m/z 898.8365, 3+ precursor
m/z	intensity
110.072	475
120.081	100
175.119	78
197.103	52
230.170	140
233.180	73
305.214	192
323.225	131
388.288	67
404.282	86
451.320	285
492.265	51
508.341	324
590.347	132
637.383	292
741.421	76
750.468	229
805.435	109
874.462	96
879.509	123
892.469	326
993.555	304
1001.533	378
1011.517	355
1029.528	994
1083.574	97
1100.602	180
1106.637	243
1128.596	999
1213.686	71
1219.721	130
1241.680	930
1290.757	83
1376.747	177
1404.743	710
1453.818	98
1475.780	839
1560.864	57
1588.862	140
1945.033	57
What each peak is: 451.320 is y1, 508.341 is y2, 637.383 is y3, 750.468 is y4, 879.509 is y5, 993.555 is y6, 1106.637 is y7, 1219.721 is y8, 1290.757 is y9, 1453.818 is y10, 404.282 is b1, 590.347 is b3, 805.435 is b5, 892.469 is b6, 1029.528 is b7, 1128.596 is b8, 1241.680 is b9, 1404.743 is b10, 1475.780 is b11, 1588.862 is b12, 1945.033 is b15, 874.462 is b6-18, 1011.517 is b7-18, 1001.533 is a7, 1100.602 is a8, 1213.686 is a9, 1376.747 is a10, 1560.864 is a12, 110.072 is imm H, 305.214 is cleaved tag
ID: [+304.2071]-VADSQSHVLYAIINEIEGK[+304.2071], probability 0.99
Modified residues: a TMTpro tag on the N-terminus and a TMTpro tag on K19
Molecular formula: C108[13C]14H198N26[15N]4O37
Calculated monoisotopic mass: 2693.4885 Da
Error: -0.3 ppm
Intensity explained: 92%
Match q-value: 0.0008
Protein match: Small ribosomal subunit protein mS39 (PTCD3, A0A9F2WE65)
Residues: 428-446
Order not fixed by the main ion series: A2-D3, S4-Q5

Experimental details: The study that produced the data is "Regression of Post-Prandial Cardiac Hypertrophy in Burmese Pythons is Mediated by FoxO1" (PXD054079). Source organism: Python bivittatus. Experimental condition: material: heart ventricle tissue; mixed: pooled feeding timepoints (TMT multiplex). Protease for the digest: trypsin. Acquisition instrument: Q Exactive HF-X. Multiply charged fragments may be listed at their singly charged m/z, since the data were charge-deconvoluted.